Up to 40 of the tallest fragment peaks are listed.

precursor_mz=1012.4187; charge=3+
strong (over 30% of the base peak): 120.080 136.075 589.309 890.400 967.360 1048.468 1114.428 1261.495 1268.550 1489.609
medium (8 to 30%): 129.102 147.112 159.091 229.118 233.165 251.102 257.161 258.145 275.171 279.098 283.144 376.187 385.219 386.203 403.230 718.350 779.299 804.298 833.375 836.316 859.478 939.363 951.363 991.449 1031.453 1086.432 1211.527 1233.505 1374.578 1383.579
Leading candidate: YFEDHSGMFFLDYDGYGTGDEWQQK (99%)
PTMs: none | Theoretical neutral mass: 3034.2392 Da | Share of listed intensity explained: 93% | Bonds covered: 19 of 24
Peak assignments:
imm(F)	120.080
y1-H2O	129.102
imm(Y)	136.075
y1	147.112
imm(W)	159.091
internal LD	229.118
internal DY-CO	251.102
y2-H2O	257.161
y2-NH3	258.145
y2	275.171
internal DY	279.098
a2	283.144
internal FLD	376.187
y3-H2O	385.219
y3-NH3	386.203
y3	403.230
y4	589.309
y5	718.350
b6	779.299
y6	833.375
b7	836.316
y7	890.400
a8	939.363
b8	967.360
y8	991.449
y9	1048.468
a9	1086.432
b9	1114.428
y10	1211.527
a10	1233.505
b10	1261.495
y11	1268.550
b11	1374.578
y12	1383.579
b12	1489.609

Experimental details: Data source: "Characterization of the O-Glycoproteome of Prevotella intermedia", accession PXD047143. Organism(s): Prevotella intermedia ATCC 25611 = DSM 20706. Experimental condition: strain: ATCC 25611. The digesting enzyme was trypsin. MS used: Orbitrap Fusion Lumos.